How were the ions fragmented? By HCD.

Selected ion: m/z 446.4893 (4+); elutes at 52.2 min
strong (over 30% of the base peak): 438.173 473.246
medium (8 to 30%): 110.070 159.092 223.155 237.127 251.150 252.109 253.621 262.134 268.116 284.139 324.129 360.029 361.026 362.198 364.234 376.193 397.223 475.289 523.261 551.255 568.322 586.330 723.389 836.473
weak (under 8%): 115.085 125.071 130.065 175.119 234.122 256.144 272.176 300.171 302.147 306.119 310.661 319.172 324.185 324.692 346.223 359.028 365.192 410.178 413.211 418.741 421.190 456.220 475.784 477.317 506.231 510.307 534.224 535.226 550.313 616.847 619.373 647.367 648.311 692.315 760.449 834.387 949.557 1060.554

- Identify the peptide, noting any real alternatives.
  1. GEHNIPWLLHLPGSGR | very strong

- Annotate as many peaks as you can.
  y1 = 175.12, y3 = 319.17, y4 = 376.19, y5 = 473.25, y5^2+ = 237.13, y6 = 586.33, y7 = 723.39, y7^2+ = 362.20, y8 = 836.47, y8^2+ = 418.74, y9 = 949.56, y10^2+ = 568.32, y11^2+ = 616.85, b3 = 324.13, b4 = 438.17, b5 = 551.26, b6 = 648.31, b7 = 834.39, b9 = 1060.55, y3-NH3 = 302.15, y5-NH3 = 456.22, b3-H2O = 306.12, a4 = 410.18, a5 = 523.26, LH-CO internal = 223.16, LH internal = 251.15, HN internal = 252.11, PW-CO internal = 256.14, WL-CO internal = 272.18, PW internal = 284.14, WL internal = 300.17, LLH internal = 364.23, HNI internal = 365.19, IPW internal = 397.22, LLHL internal = 477.32, IPWL internal = 510.31, WLLH internal = 550.31, PWLLH internal = 647.37, PWLLHL internal = 760.45, H immonium = 110.07, W immonium = 159.09

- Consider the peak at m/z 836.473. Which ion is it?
  m/z 836.473 is labelled y8, which refers to the last 8 residues (LHLPGSGR), charge 1+.

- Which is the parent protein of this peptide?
  Gamma-glutamylaminecyclotransferase (GGACT, Q9BVM4), residues 46 to 61.